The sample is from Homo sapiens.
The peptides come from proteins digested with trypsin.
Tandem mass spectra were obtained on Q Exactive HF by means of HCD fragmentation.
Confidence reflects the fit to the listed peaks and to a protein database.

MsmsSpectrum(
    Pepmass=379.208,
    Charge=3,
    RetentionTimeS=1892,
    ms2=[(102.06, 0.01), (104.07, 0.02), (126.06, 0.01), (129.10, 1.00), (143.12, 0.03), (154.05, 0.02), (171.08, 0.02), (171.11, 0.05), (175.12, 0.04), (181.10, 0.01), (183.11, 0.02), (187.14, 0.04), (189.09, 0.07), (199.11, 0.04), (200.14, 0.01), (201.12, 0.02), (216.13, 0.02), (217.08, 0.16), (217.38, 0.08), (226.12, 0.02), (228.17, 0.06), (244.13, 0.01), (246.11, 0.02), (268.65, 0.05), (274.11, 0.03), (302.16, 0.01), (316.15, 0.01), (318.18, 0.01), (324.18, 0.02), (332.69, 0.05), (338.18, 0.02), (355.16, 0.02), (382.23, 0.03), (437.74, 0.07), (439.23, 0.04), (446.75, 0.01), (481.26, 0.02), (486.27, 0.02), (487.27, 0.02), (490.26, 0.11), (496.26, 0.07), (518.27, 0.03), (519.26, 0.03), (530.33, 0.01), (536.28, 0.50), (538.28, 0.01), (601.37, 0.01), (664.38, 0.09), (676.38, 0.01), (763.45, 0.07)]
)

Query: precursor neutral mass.
1134.602 Da, from (m/z − 1.00728) × 3.

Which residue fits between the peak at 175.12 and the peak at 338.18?
The step is 163.06; tyrosine (Y) has residue mass 163.06 and matches it.

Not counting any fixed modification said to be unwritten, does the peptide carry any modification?
Yes, it has carbamidomethylation on the N-terminus.

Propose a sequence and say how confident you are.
{"(cam)-VSEVKPTYR": "high, 90%"}

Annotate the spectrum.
[(102.06, "imm E"), (129.10, "a(1)"), (171.11, "int(PT-CO)"), (175.12, "y(1)"), (181.10, "int(PT-H2O)"), (189.09, "int(SE-CO)"), (199.11, "int(PT)"), (216.13, "a(2)"), (217.08, "int(SE)"), (226.12, "b(2)-H2O"), (228.17, "int(VK)"), (268.65, "y(4)²⁺"), (316.15, "int(SEV)"), (324.18, "y(5)-NH3²⁺"), (332.69, "y(5)²⁺"), (338.18, "y(2)"), (355.16, "b(3)-H2O"), (382.23, "y(6)²⁺"), (437.74, "y(7)-H2O²⁺"), (439.23, "y(3)"), (446.75, "y(7)²⁺"), (481.26, "b(8)²⁺"), (490.26, "y(8)²⁺"), (518.27, "y(4)-H2O"), (519.26, "y(4)-NH3"), (536.28, "y(4)"), (664.38, "y(5)"), (763.45, "y(6)")]